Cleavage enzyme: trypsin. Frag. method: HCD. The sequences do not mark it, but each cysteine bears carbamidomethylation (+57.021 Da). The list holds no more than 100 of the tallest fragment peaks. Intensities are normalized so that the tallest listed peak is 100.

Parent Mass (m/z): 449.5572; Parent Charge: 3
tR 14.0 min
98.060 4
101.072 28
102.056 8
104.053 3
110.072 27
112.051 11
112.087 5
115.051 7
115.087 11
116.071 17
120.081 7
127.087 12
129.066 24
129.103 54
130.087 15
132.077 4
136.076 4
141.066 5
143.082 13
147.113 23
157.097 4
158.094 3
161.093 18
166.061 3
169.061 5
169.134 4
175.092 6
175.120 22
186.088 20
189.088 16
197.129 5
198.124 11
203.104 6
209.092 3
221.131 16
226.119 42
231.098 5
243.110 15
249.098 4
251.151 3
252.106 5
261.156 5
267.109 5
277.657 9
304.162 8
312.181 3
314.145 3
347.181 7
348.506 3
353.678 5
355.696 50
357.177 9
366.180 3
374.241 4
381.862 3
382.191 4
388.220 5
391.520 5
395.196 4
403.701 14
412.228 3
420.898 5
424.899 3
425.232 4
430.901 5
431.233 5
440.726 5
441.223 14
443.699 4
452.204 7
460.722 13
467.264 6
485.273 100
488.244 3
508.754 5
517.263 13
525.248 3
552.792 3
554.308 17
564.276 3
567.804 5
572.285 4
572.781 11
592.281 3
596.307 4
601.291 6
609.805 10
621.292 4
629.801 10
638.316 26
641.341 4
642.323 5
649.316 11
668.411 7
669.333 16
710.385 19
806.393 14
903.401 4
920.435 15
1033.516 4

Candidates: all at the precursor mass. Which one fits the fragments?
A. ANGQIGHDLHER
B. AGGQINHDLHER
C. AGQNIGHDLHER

Answer: B

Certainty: 0.99
Explained peaks:
101.072	a2
102.056	imm(E)
110.072	imm(H)
112.087	imm(R-17)
129.066	b2
158.094	a3
175.120	y1
186.088	b3
243.110	int GGQ
277.657	y4^2+
304.162	y2
314.145	b4
366.180	int HDL
403.701	y6^2+
441.223	y3
452.204	y7-17^2+
460.722	y7^2+
508.754	y8-17^2+
517.263	y8^2+
554.308	y4
572.285	y9-18^2+
572.781	y9-17^2+
601.291	y10-17^2+
609.805	y10^2+
629.801	y11-17^2+
638.316	y11^2+
669.333	y5
806.393	y6
903.401	y7-17
920.435	y7
1033.516	y8